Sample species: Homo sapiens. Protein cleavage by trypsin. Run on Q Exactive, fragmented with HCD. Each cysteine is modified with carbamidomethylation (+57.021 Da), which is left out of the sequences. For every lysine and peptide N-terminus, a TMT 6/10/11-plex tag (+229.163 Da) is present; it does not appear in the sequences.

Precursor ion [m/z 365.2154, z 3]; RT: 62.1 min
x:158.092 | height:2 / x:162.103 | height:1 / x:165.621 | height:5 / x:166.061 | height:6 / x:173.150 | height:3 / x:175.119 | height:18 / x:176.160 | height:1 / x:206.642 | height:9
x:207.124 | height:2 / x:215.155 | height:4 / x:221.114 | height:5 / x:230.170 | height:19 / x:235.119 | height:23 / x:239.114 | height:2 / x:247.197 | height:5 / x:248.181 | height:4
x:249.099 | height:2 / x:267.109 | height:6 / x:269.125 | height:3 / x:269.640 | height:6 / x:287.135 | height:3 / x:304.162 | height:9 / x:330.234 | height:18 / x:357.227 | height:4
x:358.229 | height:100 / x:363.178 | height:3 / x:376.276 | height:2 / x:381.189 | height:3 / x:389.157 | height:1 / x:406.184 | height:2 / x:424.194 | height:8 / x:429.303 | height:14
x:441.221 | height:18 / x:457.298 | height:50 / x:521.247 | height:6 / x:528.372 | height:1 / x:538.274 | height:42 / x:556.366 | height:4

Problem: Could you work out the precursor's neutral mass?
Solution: 1092.624 Da, calculated as (m/z − 1.00728) × 3.

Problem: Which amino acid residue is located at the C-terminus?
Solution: Arginine [R].

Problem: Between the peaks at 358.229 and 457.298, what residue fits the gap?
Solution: The difference is 99.069, which corresponds to valine (V), residue mass 99.068.

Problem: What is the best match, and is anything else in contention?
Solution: {"QVVPHER": "99%"}

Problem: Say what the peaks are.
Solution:
175.119: y1 +R
304.162: y2 +E
441.221: y3 +H
221.114: y3^2
538.274: y4 +P
269.640: y4^2
358.229: b1 +Q
457.298: b2 +V
556.366: b3 +V
158.092: y1-NH3
287.135: y2-NH3
424.194: y3-NH3
521.247: y4-NH3
330.234: a1
429.303: a2
528.372: a3
207.124: int(PH-CO)
235.119: int(PH)
239.114: int(HE-CO)
249.099: int(HE-H2O)
267.109: int(HE)
230.170: whole tag

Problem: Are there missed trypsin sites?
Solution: Zero missed sites.